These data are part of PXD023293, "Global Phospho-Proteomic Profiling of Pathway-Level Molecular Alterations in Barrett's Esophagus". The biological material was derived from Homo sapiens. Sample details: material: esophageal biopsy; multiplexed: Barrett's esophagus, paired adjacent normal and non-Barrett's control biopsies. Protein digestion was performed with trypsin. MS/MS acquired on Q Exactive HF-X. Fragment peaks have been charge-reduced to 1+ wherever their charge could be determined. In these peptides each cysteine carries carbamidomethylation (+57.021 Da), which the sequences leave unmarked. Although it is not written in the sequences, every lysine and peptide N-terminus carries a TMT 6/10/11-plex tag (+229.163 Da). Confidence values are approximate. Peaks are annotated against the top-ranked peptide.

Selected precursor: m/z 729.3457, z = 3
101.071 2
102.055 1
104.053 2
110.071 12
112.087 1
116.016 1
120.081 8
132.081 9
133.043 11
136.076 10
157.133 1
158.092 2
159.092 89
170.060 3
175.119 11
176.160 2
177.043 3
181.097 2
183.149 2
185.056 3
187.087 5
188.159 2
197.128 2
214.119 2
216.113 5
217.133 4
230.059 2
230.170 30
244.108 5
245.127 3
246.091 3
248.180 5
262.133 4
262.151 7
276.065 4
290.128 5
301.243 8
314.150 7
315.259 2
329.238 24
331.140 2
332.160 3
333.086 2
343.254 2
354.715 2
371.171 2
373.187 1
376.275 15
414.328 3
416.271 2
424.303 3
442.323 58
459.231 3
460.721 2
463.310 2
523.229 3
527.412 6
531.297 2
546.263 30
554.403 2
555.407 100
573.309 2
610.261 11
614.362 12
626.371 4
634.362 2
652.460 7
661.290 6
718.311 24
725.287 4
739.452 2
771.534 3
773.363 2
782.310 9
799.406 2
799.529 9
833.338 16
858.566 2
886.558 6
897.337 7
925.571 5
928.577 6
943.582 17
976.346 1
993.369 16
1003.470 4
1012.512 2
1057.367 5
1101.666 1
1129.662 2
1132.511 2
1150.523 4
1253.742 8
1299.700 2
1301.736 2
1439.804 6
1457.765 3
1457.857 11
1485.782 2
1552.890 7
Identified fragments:
- y1 +R, 175.119
- y2 +S, 262.151
- y4 +NM[Oxidation], 523.229
- y5 +S, 610.261
- y6 +N[Deamidated], 725.287
- y7 +G, 782.310
- y8 +D, 897.337
- y9 +C, 1057.367
- b1 +V, 329.238
- b2 +I, 442.323
- b3 +I, 555.407
- b4 +P, 652.460
- b5 +F, 799.529
- b6 +S, 886.558
- b7 +G, 943.582
- b8 +W, 1129.662
- y1-NH3, 158.092
- y2-NH3, 245.127
- y4-CH4SO, 459.231
- y5-CH4SO, 546.263
- y6-CH4SO, 661.290
- y7-CH4SO, 718.311
- y8-CH4SO, 833.338
- y9-CH4SO, 993.369
- b7-H2O, 925.571
- a1, 301.243
- a2, 414.328
- a3, 527.412
- a5, 771.534
- a6, 858.566
- a8, 1101.666
- internal GW-CO, 216.113
- internal GW, 244.108
- internal CD, 276.065
- internal PFS-H2O, 314.150
- internal SGW, 331.140
- internal PFS, 332.160
- internal CDG, 333.086
- M immonium, 104.053
- R-NH3 immonium, 112.087
- F immonium, 120.081
- C(cam) immonium, 133.043
- W immonium, 159.092
- cleaved tag, 230.170
Interpretation: VIIPFSGWCDGN[Deamidated]SNM[Oxidation]SR
Match probability: 99%
Mods: deamidation on N12 and oxidation on M15; Chemical formula: C91[13C]4H145N24[15N]O30S2; Precursor error: +0.8 ppm; Cleavages seen: 15 of 16; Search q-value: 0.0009; From protein: Plakophilin-1 (PKP1, Q13835); Neutral mass: 2185.015 Da